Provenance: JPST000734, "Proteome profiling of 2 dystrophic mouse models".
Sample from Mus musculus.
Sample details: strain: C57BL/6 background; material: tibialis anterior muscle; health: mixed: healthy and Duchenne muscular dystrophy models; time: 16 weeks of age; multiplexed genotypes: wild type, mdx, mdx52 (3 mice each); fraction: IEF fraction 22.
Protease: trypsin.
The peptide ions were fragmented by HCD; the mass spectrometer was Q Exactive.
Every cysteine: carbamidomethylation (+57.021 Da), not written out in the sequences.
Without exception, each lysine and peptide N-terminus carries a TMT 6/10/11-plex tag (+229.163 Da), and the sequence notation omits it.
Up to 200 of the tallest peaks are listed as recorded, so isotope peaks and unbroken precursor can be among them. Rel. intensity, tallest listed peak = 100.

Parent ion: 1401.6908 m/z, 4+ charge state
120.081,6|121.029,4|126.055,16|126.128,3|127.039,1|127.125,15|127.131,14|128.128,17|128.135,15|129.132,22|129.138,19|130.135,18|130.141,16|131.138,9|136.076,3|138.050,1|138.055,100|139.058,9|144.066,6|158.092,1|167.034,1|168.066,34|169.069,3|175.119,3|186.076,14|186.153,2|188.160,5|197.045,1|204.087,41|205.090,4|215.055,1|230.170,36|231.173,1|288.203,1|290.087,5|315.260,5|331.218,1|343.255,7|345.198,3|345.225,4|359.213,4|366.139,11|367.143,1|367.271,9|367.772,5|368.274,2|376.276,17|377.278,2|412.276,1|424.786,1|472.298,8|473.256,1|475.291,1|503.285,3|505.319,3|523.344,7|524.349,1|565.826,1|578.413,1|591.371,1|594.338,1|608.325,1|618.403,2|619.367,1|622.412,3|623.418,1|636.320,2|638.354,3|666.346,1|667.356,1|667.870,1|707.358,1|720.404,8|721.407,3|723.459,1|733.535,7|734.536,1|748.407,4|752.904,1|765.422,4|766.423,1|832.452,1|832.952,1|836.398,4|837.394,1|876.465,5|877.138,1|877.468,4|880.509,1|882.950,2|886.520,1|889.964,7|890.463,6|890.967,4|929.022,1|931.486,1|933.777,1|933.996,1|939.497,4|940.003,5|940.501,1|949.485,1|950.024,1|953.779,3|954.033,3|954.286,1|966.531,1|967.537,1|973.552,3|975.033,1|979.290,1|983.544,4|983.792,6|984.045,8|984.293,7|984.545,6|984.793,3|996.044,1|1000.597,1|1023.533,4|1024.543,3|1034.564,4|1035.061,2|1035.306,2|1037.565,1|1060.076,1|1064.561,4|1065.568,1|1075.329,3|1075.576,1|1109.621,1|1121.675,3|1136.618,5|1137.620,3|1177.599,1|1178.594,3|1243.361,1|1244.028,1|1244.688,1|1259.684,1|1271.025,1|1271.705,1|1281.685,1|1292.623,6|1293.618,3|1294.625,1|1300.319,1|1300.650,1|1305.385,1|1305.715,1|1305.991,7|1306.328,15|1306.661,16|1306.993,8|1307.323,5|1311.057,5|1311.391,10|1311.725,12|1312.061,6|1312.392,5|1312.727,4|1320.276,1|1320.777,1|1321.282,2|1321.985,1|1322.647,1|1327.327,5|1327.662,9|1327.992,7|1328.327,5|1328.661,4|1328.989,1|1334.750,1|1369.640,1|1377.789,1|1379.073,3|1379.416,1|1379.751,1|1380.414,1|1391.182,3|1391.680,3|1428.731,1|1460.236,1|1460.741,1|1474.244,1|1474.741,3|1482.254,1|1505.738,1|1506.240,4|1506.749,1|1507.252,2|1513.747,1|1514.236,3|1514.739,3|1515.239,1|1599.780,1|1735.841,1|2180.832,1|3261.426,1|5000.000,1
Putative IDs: unknown
Precursor neutral mass: 5602.734 Da